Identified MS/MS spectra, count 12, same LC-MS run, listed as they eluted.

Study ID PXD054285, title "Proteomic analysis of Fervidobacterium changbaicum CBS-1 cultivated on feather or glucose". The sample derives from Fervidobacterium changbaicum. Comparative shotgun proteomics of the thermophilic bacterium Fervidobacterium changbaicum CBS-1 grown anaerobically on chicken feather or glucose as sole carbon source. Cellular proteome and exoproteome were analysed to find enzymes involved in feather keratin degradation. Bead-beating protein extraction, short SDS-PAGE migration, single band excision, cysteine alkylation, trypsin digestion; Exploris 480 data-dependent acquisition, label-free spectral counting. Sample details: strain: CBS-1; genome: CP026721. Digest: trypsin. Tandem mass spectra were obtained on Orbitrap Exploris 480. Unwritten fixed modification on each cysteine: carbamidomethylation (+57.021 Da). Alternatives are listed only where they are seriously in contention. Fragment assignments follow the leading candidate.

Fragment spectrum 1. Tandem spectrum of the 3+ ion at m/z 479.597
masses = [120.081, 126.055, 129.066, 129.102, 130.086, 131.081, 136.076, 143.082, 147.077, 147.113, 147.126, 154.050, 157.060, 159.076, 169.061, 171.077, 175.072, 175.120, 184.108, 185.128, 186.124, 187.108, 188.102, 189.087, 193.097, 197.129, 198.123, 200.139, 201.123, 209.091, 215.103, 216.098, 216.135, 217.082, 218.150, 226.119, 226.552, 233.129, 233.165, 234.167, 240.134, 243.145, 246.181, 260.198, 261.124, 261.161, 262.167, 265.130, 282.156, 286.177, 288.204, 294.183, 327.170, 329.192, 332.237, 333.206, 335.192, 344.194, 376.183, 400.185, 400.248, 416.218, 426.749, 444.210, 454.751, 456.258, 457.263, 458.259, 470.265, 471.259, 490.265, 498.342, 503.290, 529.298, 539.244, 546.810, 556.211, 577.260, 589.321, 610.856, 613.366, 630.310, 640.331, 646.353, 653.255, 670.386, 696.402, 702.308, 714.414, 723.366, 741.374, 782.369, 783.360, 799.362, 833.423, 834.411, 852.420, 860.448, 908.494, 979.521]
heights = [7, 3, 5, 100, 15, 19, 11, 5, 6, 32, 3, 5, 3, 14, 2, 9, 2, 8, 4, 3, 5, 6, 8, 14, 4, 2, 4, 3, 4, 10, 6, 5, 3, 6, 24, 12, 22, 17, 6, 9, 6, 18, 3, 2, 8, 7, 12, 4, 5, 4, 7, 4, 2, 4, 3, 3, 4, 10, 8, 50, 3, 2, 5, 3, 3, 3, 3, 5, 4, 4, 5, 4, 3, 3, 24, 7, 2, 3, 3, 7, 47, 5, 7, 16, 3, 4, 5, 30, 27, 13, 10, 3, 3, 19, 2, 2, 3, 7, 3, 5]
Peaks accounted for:
y1	147.113
y2	260.198
y4	503.290
y6	723.366
y8	908.494
y8 2+	454.751
y9	979.521
y9 2+	490.265
y10 2+	546.810
y11 2+	610.856
b2	217.082
b4	458.259
b5	529.298
b7	714.414
y1-H2O	129.102
y1-NH3	130.086
b3-H2O	327.170
b7-H2O	696.402
a2	189.087
immonium Y	136.076
Proposed peptides:
1) SEKLAGKGYENIK, high, 99%
PTMs: none
Explained intensity: 30%
Cleavages seen: 8 of 12
Observed mass: 1435.769 Da
Residues the ladder does not order: S1-E2, G6-K7, G8-Y9, E10-N11

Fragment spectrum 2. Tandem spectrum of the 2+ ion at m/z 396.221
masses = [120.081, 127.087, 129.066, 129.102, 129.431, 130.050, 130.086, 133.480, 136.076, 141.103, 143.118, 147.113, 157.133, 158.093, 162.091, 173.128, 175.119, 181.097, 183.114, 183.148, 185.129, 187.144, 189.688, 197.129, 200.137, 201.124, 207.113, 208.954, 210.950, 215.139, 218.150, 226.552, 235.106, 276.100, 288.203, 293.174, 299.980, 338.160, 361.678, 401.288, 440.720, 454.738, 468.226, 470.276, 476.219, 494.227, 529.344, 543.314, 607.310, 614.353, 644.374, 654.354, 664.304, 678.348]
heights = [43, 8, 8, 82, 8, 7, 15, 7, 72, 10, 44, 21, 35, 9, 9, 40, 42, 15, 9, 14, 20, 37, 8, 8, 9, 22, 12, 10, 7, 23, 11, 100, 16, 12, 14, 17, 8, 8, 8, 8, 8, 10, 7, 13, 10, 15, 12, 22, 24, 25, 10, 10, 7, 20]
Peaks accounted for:
y1	147.113
y2	218.150
y4	494.227
y5	607.310
y6	678.348
b2	185.129
y1-H2O	129.102
y1-NH3	130.086
y2-H2O	200.137
y2-NH3	201.124
y4-H2O	476.219
y5-CH4SO	543.314
y6-CH4SO	614.353
a2	157.133
Proposed peptides:
1) LAIEM[Oxidation]AK, high, 99%
PTMs: oxidation on M5
Explained intensity: 32%
Cleavages seen: 5 of 6
Observed mass: 790.427 Da
Residues the ladder does not order: E4-M5

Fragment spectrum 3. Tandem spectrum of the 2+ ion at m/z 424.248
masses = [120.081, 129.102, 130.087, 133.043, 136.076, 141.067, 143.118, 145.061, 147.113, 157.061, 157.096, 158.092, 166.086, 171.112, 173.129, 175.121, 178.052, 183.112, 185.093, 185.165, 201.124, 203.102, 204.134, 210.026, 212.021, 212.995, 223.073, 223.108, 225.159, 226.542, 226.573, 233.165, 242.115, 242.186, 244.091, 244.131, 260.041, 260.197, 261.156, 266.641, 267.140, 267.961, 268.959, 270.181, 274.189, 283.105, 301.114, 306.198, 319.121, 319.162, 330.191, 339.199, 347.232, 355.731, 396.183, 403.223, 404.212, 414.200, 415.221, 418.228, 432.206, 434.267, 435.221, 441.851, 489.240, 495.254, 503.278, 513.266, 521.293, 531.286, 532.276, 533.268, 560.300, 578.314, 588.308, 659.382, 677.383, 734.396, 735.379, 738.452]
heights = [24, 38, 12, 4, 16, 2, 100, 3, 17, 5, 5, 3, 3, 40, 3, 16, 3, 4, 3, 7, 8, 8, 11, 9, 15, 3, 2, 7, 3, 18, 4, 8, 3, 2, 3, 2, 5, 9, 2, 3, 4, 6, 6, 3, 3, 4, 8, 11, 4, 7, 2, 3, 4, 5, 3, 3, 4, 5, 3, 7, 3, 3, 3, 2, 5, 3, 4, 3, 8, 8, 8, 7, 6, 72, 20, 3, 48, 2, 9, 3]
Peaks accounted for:
y1	147.113
y2	260.197
y3	347.232
y5	521.293
y6	578.314
y7	677.383
y7 2+	339.199
b2	171.112
b3	270.181
y1-H2O	129.102
y1-NH3	130.087
y5-H2O	503.278
y6-H2O	560.300
y7-H2O 2+	330.191
a2	143.118
a3	242.186
int(GS)	145.061
int(VG)	157.096
int(SI-CO)	173.129
int(SI-H2O)	183.112
int(SI)	201.124
int(VGS)	244.131
Proposed peptides:
1) GLVGSSSIK, high, 99%
PTMs: none
Explained intensity: 53%
Cleavages seen: 6 of 8
Observed mass: 846.481 Da
Residues the ladder does not order: G1-L2

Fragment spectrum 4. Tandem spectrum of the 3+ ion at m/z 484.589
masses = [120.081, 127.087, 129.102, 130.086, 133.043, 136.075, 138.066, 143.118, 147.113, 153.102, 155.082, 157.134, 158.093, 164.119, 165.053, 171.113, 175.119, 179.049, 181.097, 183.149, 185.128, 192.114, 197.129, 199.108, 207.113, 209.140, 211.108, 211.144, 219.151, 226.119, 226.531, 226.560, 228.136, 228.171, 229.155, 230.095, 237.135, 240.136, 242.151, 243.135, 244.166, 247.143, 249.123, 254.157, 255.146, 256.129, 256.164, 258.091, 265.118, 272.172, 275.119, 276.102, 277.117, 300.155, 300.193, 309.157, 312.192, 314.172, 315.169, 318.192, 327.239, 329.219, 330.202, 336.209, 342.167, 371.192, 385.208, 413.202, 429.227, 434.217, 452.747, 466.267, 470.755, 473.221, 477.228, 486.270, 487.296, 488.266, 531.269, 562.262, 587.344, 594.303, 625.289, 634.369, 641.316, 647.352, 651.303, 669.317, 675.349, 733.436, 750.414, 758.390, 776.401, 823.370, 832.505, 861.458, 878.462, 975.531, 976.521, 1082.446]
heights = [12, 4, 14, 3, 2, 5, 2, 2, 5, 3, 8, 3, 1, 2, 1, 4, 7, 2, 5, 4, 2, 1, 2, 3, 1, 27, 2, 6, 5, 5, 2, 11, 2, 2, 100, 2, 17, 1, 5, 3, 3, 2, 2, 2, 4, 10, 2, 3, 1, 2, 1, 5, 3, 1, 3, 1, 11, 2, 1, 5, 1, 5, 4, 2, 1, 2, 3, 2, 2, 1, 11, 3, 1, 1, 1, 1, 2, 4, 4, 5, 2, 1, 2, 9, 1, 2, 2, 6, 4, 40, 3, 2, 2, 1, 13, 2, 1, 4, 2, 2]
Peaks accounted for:
y1	147.113
y2	244.166
y5	587.344
y6	750.414
y7	878.462
y8	975.531
y8 2+	488.266
b2	247.143
b4	477.228
y1-H2O	129.102
y1-NH3	130.086
y4-NH3 2+	242.151
y7-NH3	861.458
y10-H2O 2+	594.303
a2	219.151
immonium F	120.081
immonium Y	136.075
Proposed peptides:
1) VFETPQYSQKPK, fairly high, 90%
PTMs: none
Explained intensity: 14%
Cleavages seen: 7 of 11
Observed mass: 1450.745 Da
Residues the ladder does not order: V1-F2, E3-T4, S8-K10

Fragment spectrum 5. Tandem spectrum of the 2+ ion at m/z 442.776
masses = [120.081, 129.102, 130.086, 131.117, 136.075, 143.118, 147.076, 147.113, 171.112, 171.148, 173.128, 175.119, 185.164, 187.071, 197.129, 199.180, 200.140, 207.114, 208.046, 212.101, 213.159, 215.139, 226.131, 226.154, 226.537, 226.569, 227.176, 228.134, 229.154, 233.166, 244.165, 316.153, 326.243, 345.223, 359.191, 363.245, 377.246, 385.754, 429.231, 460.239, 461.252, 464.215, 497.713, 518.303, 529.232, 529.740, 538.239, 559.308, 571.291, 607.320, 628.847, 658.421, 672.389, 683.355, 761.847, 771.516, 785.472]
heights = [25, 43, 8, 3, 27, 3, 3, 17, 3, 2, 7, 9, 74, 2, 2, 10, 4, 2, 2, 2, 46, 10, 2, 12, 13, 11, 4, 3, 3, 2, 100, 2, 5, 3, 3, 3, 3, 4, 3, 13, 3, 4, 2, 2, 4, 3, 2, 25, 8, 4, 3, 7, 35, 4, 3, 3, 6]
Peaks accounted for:
y1	147.113
y2	244.165
y3	359.191
y4	460.239
y5	559.308
y6	672.389
y7	785.472
b2	213.159
b3	326.243
y1-H2O	129.102
y1-NH3	130.086
y2-H2O	226.154
a2	185.164
int(LI-CO)	199.180
int(LI)	227.176
int(IVTD)	429.231
Proposed peptides:
1) VLIVTDPK, high, 99%
PTMs: none
Explained intensity: 66%
Cleavages seen: 7 of 7
Observed mass: 883.537 Da
Residues the ladder does not order: none

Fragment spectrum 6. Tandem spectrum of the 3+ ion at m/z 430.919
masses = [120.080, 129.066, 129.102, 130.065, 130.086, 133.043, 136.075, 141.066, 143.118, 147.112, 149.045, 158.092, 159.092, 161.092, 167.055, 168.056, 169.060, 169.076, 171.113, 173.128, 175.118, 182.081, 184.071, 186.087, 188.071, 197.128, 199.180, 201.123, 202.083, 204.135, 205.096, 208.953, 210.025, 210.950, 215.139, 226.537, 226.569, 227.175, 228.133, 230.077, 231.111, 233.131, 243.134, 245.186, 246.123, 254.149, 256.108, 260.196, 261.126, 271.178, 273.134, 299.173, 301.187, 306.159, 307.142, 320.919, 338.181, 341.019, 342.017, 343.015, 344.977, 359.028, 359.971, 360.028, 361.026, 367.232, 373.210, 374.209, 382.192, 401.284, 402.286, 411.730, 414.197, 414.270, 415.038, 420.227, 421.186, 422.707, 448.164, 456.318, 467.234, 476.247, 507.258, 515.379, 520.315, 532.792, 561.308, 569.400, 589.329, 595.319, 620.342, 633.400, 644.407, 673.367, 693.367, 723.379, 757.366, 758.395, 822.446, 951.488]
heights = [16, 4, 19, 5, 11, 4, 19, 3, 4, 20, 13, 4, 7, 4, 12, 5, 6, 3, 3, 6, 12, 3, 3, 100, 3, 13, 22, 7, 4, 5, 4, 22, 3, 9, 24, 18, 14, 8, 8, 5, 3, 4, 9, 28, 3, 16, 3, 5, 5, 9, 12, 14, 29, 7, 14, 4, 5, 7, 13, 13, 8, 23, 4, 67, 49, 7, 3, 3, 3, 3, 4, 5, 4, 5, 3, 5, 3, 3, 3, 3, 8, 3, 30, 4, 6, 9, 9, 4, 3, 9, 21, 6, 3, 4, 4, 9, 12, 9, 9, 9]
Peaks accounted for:
y1	175.118
y2	338.181
y4	595.319
y5	723.379
y6	822.446
y6 2+	411.730
y7	951.488
y7 2+	476.247
y8 2+	532.792
y9 2+	589.329
b2	227.175
y1-NH3	158.092
a2	199.180
immonium Y	136.075
Proposed peptides:
1) ILLEVQKEYR, fairly high, 90%
PTMs: none
Explained intensity: 12%
Cleavages seen: 8 of 9
Observed mass: 1289.735 Da
Residues the ladder does not order: K7-E8

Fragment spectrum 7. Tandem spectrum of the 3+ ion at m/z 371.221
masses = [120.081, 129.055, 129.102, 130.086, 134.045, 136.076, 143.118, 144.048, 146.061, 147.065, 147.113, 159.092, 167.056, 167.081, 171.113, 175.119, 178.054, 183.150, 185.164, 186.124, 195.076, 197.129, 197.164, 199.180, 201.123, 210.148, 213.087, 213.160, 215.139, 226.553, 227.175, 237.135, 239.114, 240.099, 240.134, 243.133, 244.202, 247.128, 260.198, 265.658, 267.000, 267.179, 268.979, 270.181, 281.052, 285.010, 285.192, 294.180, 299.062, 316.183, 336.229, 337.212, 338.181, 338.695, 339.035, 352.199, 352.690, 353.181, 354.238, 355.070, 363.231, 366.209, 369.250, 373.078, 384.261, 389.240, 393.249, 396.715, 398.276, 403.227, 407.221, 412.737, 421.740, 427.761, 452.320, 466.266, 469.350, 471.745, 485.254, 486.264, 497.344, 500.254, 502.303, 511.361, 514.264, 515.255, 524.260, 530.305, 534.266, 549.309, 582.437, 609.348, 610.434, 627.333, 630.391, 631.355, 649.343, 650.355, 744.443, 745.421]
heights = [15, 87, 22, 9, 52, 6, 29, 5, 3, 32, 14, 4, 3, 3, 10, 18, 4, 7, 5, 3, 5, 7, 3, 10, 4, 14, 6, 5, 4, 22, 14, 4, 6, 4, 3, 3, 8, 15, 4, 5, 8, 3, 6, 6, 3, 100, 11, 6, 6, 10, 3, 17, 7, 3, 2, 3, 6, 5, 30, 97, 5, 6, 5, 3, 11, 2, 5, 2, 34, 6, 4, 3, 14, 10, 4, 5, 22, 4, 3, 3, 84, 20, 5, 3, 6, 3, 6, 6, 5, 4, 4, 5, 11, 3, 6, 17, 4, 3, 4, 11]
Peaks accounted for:
y1	175.119
y3	403.227
y4	502.303
y5	630.391
y6	745.421
y7 2+	421.740
b2	171.113
b3	270.181
y7-H2O 2+	412.737
a2	143.118
Proposed peptides:
1) GIVPDKVLDR, fairly high, 90%
PTMs: none
Explained intensity: 9%
Cleavages seen: 7 of 9
Observed mass: 1110.641 Da
Residues the ladder does not order: G1-I2, L8-D9
Another precursor seems to contribute: QELITHVFK (3+, m/z 372.21): y1 147.113, y2 294.180, y3 393.249, y4 530.305, y5 631.355, y6 744.443

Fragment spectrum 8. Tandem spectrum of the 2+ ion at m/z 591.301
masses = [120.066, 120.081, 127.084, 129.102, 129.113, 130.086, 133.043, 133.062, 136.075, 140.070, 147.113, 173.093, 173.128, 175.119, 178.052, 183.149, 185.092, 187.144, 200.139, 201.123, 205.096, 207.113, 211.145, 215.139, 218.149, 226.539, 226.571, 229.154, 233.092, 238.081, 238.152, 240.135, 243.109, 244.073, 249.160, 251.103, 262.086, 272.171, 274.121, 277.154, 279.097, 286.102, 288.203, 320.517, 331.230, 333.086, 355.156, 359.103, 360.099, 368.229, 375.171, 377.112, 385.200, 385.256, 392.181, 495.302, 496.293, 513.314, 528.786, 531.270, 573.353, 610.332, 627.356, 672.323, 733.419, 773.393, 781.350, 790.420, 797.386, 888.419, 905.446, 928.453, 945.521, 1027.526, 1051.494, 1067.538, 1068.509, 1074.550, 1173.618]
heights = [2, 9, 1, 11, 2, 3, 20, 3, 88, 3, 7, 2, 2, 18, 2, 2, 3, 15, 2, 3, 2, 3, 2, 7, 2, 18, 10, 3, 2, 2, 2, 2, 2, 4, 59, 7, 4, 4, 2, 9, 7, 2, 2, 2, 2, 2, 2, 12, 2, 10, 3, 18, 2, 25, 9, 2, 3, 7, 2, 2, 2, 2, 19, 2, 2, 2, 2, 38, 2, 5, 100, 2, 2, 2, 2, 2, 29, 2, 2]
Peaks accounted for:
y1	175.119
y2	288.203
y3	385.256
y4	513.314
y5	627.356
y6	790.420
y7	905.446
y8	1068.509
b2	277.154
b3	392.181
y3-NH3	368.229
y4-H2O	495.302
y5-NH3	610.332
y6-NH3	773.393
y7-NH3	888.419
a2	249.160
int(PL-CO)	183.149
int(PL)	211.145
int(NQ)	243.109
int(YD-CO)	251.103
int(YD)	279.097
immonium R	129.113
immonium Y	136.075
Proposed peptides:
1) LYDYNQPLR, high, 99%
PTMs: none
Explained intensity: 66%
Cleavages seen: 8 of 8
Observed mass: 1180.587 Da
Residues the ladder does not order: none

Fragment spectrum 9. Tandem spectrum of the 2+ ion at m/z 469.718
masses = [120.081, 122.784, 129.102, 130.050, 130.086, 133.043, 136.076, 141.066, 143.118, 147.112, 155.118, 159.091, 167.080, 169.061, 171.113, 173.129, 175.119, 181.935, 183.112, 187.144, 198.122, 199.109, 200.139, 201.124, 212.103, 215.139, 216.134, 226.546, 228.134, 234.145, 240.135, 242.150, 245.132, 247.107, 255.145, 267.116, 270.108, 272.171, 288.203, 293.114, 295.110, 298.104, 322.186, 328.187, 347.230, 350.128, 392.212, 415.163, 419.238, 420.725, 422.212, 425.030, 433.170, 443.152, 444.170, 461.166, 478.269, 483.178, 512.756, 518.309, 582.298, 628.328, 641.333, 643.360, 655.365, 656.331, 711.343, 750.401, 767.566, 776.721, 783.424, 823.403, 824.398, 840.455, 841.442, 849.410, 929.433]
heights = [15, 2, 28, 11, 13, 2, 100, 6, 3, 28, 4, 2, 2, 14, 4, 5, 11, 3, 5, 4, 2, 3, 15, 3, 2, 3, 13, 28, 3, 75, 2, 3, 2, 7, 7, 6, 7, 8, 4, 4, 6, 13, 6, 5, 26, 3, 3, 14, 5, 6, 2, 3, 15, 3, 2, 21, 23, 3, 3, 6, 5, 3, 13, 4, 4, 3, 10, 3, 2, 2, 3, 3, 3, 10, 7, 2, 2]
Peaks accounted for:
y1	147.112
y2	234.145
y3	347.230
y4	478.269
y5	641.333
b2	169.061
b3	298.104
b4	461.166
y1-H2O	129.102
y1-NH3	130.086
y2-H2O	216.134
b4-H2O	443.152
a2	141.066
a3	270.108
a4	433.170
int(IS-CO)	173.129
int(IS-H2O)	183.112
int(IS)	201.124
int(MI)	245.132
int(YM-CO)	267.116
int(EY)	293.114
int(YM)	295.110
immonium Y	136.076
Proposed peptides:
1) [Gln->pyro-Glu]-QGEYMISK, high, 99%
PTMs: cyclisation to pyroglutamate on the N-terminus
Explained intensity: 61%
Cleavages seen: 6 of 7
Observed mass: 937.421 Da
Residues the ladder does not order: Q1-G2

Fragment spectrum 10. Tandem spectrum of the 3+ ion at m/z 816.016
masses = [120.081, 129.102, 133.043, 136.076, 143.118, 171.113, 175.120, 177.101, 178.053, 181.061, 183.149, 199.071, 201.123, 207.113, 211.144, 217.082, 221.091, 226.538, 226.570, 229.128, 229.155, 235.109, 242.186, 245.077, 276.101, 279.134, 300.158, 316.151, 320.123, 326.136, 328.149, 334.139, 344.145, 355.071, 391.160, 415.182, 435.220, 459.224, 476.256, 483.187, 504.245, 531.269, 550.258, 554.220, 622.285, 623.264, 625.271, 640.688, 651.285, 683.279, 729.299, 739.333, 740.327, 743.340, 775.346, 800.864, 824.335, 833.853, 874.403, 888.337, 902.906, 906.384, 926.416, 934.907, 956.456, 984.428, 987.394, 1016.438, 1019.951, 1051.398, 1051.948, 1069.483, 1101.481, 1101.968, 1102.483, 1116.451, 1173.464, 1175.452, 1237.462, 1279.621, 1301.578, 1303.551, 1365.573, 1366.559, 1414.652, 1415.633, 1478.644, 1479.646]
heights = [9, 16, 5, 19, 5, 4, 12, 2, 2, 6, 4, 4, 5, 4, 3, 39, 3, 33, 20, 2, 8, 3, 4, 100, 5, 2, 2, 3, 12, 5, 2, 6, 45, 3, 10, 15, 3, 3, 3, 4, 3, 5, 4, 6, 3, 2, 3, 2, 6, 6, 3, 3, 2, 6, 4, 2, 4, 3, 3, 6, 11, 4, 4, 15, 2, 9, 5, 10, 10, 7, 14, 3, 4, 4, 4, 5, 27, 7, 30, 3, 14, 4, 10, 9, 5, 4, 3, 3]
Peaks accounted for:
y1	175.120
y6	888.337
y7	1051.398
y9	1237.462
y10	1365.573
y10 2+	683.279
y11	1478.644
y12 2+	775.346
y14 2+	906.384
y15 2+	934.907
y16 2+	1016.438
y17 2+	1051.948
y18 2+	1101.481
b2	245.077
b3	344.145
b4	415.182
y4-CH4SO	550.258
y7-CH4SO	987.394
y9-CH4SO	1173.464
y10-CH4SO 2+	651.285
y11-CH4SO	1414.652
y12-CH4SO 2+	743.340
y13-NH3 2+	824.335
y15-CH4SO 2+	902.906
y16-CH4SO 2+	984.428
y17-CH4SO 2+	1019.951
y18-CH4SO 2+	1069.483
b3-H2O	326.136
a2	217.082
a3	316.151
int(VA-CO)	143.118
int(VA)	171.113
int(AY-CO)	207.113
int(YG)	221.091
int(AY)	235.109
int(LK)	242.186
int(EVA)	300.158
int(GFD)	320.123
int(FDA)	334.139
int(GFDA)	391.160
int(YGFD)	483.187
immonium F	120.081
immonium C(cam)	133.043
immonium Y	136.076
y11 M+1	1479.646
Proposed peptides:
1) DEVAYGFDALKGEYCNM[Oxidation]YER, high, 99%
PTMs: oxidation on M17
Explained intensity: 70%
Cleavages seen: 12 of 19
Observed mass: 2445.026 Da
Residues the ladder does not order: D1-E2, F7-D8, G12-E13, C15-E19

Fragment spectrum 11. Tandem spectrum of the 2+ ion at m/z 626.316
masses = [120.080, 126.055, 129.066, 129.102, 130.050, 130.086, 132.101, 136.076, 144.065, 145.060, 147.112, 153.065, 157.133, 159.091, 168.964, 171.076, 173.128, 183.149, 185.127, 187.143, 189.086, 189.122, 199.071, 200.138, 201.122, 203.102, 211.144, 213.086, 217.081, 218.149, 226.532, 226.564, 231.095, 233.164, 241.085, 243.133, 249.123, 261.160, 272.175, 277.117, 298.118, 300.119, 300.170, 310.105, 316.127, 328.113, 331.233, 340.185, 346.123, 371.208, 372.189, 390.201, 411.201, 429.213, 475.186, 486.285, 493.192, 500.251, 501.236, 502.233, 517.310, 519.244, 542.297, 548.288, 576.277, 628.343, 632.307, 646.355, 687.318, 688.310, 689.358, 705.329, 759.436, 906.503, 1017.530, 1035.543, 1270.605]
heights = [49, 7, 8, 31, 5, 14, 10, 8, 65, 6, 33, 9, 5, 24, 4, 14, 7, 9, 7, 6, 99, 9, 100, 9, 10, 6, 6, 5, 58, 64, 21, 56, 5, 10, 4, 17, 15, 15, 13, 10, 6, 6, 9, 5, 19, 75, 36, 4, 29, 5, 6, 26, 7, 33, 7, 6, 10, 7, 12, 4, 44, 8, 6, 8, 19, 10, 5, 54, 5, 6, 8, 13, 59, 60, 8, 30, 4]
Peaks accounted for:
y1	147.112
y2	218.149
y3	331.233
y4	517.310
y5	646.355
y6	759.436
y7	906.503
y8	1035.543
b2	217.081
b3	346.123
b4	493.192
y1-H2O	129.102
y1-NH3	130.086
y2-H2O	200.138
y2-NH3	201.122
y5-H2O	628.343
y8-H2O	1017.530
b2-H2O	199.071
b3-H2O	328.113
b4-H2O	475.186
a2	189.086
int(IA-CO)	157.133
int(IA)	185.127
int(TE-CO)	203.102
int(TE-H2O)	213.086
int(TE)	231.095
int(FL-CO)	233.164
int(LE)	243.133
int(EF-CO)	249.123
int(FL)	261.160
int(WI-CO)	272.175
int(EF)	277.117
int(EW-H2O)	298.118
int(WI)	300.170
int(EW)	316.127
int(WIA)	371.208
int(EFL-H2O)	372.189
int(EFL)	390.201
int(LEW-H2O)	411.201
int(LEW)	429.213
int(EWIA)	500.251
int(EFLE)	519.244
int(LEWI)	542.297
int(FLEW)	576.277
immonium F	120.080
immonium W	159.091
Proposed peptides:
1) DTEFLEWIAK, high, 99%
PTMs: none
Explained intensity: 77%
Cleavages seen: 8 of 9
Observed mass: 1250.617 Da
Residues the ladder does not order: D1-T2

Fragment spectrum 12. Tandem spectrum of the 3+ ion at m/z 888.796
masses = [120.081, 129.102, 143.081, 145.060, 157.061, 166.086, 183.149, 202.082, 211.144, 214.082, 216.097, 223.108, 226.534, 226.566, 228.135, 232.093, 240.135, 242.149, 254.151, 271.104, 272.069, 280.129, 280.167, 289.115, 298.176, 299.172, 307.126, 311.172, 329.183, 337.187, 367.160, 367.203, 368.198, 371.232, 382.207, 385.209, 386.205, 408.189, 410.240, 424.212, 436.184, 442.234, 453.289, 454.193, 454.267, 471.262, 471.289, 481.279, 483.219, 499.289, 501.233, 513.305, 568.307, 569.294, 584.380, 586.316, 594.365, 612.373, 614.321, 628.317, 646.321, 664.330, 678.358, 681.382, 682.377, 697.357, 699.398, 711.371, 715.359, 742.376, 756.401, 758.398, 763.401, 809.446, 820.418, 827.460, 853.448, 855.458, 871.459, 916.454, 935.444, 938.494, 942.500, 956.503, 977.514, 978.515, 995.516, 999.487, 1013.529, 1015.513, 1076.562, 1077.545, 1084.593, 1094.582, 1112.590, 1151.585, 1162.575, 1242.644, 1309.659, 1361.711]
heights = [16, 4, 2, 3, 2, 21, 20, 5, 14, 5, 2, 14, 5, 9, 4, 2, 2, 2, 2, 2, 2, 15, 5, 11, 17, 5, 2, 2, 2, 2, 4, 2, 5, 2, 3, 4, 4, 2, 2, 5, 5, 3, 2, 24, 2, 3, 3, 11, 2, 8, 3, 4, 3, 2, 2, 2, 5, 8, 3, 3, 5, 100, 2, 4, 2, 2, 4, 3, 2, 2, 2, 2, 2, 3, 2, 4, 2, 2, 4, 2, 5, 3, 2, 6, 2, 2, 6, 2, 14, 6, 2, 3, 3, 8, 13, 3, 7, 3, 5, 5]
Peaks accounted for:
y8	935.444
y11	1162.575
y12	1309.659
b8	916.454
b9	1015.513
b11	1242.644
b12 2+	678.358
y1-H2O	129.102
y12-H2O 2+	646.321
b2-NH3	211.144
immonium F	120.081
Proposed peptides:
1) VKEITNCAVLNIFGGITDCVEIAK, fairly high, 90%
PTMs: only the fixed ones
Explained intensity: 12%
Cleavages seen: 6 of 23
Observed mass: 2663.366 Da
Residues the ladder does not order: V1-A8, L10-N11, G14-I16, T17-K24